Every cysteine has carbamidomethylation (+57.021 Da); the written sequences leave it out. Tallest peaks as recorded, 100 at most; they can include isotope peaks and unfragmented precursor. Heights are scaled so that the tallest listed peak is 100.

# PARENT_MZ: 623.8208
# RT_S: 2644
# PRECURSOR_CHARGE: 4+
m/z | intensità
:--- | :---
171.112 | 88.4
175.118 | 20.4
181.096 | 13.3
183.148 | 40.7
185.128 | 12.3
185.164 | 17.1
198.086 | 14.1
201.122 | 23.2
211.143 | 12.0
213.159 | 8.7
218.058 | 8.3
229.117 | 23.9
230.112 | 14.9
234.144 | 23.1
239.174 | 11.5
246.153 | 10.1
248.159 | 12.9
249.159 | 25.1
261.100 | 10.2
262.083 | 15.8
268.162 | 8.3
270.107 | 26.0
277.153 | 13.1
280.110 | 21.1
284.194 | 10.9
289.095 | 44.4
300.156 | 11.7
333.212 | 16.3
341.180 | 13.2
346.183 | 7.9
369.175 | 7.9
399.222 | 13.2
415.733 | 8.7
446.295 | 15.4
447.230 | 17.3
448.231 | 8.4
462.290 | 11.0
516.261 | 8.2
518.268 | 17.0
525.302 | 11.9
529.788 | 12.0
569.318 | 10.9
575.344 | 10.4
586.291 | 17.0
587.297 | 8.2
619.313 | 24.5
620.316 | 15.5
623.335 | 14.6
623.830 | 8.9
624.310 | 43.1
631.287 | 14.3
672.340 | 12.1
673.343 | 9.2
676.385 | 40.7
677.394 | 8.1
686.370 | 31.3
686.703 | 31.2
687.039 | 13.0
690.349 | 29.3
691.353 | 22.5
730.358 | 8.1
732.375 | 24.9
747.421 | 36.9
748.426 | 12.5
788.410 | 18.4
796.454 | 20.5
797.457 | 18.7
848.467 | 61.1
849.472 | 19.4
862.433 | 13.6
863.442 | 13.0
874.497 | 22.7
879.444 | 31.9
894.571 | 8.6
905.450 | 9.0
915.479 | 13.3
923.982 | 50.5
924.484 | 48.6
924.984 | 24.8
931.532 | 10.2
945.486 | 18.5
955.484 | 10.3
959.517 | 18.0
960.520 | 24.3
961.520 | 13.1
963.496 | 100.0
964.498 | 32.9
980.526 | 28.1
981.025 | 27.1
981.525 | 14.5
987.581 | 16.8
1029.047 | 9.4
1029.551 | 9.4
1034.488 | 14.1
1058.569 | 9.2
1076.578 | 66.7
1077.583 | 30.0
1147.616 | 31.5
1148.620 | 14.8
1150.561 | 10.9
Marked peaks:
  248.159 y2
  462.290 y4
  346.183 y6(2+)
  788.410 y7
  923.982 y16(2+)
  980.526 y17(2+)
  1029.047 y18(2+)
  686.370 y18(3+)
  289.095 b3
  261.100 a3
  619.313 precursor-H2O(4+)
  686.703 y18(3+) iso1
  687.039 y18(3+) iso2
  924.484 y16(2+) iso1
  924.984 y16(2+) iso2
  981.025 y17(2+) iso1
  981.525 y17(2+) iso2
  1029.551 y18(2+) iso1
Suggested sequence: AGCFPLGNLTRPYKEPNDTLTK (good)
Mods: only the fixed ones | Calculated mass: 2491.2529 Da | Precursor error: +0.5 ppm | Explained intensity: 20% | Bond coverage: 8 of 21 | Source protein: Acyl-coenzyme A dehydrogenase (PHATRDRAFT_11014, B7FTR6) | Protein's organism: Phaeodactylum tricornutum | Neutral mass: 2491.254 Da | Order taken from the database: A1-C3, G7-E15, N17-D18, T19-L20, T21-K22
Another precursor seems to contribute: VALDTATELVSK, charge 2, m/z 623.85; its peaks: b2 171.112, y2 234.144, b3 284.194, y3 333.212, b4 399.222, y4 446.295, y6 676.385, y7 747.421, y8 848.467, y9 963.496, y10 1076.578, y11 1147.616

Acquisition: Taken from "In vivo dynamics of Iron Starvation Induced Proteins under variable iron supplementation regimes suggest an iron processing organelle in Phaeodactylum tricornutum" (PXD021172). Material from Phaeodactylum tricornutum was analysed. The sample: material: cells. Cleavage enzyme: trypsin. Spectra from Q Exactive Plus.